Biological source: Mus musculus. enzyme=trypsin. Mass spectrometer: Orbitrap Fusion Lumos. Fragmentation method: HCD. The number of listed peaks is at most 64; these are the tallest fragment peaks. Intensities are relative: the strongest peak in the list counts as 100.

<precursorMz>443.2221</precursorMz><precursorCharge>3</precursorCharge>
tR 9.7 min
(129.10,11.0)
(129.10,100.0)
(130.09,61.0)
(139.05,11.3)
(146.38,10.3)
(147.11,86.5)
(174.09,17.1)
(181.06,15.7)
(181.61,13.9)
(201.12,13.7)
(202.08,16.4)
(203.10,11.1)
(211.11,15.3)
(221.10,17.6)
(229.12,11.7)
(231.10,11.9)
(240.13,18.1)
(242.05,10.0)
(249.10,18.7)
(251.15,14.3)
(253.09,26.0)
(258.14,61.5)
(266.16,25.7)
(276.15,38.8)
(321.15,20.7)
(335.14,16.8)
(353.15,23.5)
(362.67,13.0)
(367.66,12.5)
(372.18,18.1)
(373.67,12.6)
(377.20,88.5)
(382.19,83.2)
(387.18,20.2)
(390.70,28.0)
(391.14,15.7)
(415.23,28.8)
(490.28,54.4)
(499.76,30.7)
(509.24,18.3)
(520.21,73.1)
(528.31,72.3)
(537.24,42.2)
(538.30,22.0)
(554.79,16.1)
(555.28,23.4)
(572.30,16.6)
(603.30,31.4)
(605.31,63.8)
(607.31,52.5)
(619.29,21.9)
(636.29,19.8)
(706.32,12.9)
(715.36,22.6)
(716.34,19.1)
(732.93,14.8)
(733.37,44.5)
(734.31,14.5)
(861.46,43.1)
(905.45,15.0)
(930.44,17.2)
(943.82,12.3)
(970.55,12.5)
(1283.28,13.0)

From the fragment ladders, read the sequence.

Precursor m/z = 443.2221, charge = 3+, neutral mass = 1326.644 Da.

y fragments, read from the C-terminus, starting with one water and one proton (19.018):
y1 147.11: +128.09 = K
y2 276.15: +129.04 = E
y3 377.20: +101.05 = T
y4 490.28: +113.08 = L/I
y5 605.31: +115.03 = D
y6 733.37: +128.06 = Q
y7 861.46: +128.09 = K
From the last y ion up to MH+: 466.19 = a gap, left open

What the steps support is [466.19]KQDLTEK; they leave the rest open. Read L as L or I.

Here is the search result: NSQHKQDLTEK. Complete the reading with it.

Gap 466.19 -> NSQH (466.192)
The whole peptide comes to 1326.653 Da, against 1326.644 measured.

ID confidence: 0.99
Identified fragments: {"129.10": "y1-H2O", "130.09": "y1-NH3", "147.11": "y1", "174.09": "a2", "201.12": "int. DL-CO", "202.08": "b2", "203.10": "int. TE-CO", "229.12": "int. DL", "231.10": "int. TE", "258.14": "y2-H2O", "266.16": "int. HK", "276.15": "y2", "335.14": "int. SQH-H2O", "353.15": "int. SQH", "372.18": "int. KQD", "377.20": "y3", "490.28": "y4", "499.76": "y8²⁺", "509.24": "int. HKQD", "554.79": "y9-H2O²⁺", "555.28": "y9-NH3²⁺", "605.31": "y5", "607.31": "y10²⁺", "706.32": "b6-NH3", "715.36": "y6-H2O", "716.34": "y6-NH3", "733.37": "y6", "861.46": "y7"}